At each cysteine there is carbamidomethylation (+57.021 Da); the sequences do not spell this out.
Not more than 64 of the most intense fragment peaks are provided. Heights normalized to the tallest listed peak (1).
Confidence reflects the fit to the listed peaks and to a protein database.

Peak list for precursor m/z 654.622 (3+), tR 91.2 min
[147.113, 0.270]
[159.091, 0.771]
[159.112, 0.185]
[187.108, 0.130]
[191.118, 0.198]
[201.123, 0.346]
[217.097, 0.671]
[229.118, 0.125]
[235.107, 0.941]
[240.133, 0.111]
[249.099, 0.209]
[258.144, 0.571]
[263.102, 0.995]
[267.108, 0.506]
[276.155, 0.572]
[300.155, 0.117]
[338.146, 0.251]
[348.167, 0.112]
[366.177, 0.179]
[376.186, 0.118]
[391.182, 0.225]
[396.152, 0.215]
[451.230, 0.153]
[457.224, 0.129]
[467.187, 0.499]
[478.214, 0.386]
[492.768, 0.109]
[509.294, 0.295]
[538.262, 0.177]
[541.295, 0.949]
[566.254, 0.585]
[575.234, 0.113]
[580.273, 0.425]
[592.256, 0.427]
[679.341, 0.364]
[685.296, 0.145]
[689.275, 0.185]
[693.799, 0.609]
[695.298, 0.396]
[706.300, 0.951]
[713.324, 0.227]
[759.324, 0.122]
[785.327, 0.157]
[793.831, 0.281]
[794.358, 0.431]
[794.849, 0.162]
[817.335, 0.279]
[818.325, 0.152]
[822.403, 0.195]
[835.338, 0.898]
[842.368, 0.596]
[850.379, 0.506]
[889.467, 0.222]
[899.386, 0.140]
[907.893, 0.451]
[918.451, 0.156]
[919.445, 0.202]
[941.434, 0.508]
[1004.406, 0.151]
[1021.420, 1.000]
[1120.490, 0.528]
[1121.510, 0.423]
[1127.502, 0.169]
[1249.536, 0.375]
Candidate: FDIAEHEVWENNSDEK
Conf.: near certain
Modifications: none
Elemental formula: C85H120N22O32
Calculated mass: 1960.8439 Da
Intensity explained: 68%
From protein: Uncharacterized protein (Bd2423, Q6MKH0)
Location: 163-178
Species: Bdellovibrio bacteriovorus
Order not shown by the fragments: A4-E5
Annotated peaks: [(147.113, "y1"), (159.091, "immonium W"), (201.123, "int. DI-CO"), (229.118, "int. DI"), (235.107, "a2"), (249.099, "int. EH-H2O"), (258.144, "y2-H2O"), (263.102, "b2"), (267.108, "int. EH"), (276.155, "y2"), (300.155, "int. DIA"), (338.146, "int. AEH"), (348.167, "int. HEV-H2O"), (366.177, "int. HEV"), (376.186, "b3"), (391.182, "y3"), (396.152, "int. EHE"), (451.230, "int. IAEH"), (467.187, "int. AEHE"), (478.214, "y4"), (575.234, "y5-NH3"), (592.256, "y5"), (689.275, "y6-NH3"), (693.799, "y11(2+)"), (706.300, "y6"), (713.324, "b6"), (785.327, "y13-NH3(2+)"), (793.831, "y13(2+)"), (817.335, "y7-H2O"), (835.338, "y7"), (842.368, "b7"), (850.379, "y14(2+)"), (907.893, "y15(2+)"), (941.434, "b8"), (1021.420, "y8"), (1120.490, "y9"), (1249.536, "y10")]

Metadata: Recorded for this sample: organism: Bdellovibrio bacteriovorus; material: cells; extract: whole cell extract; method: Q Exactive, HCD, 120 min gradient. Proteolysis was carried out with trypsin. The spectra were recorded with HCD fragmentation.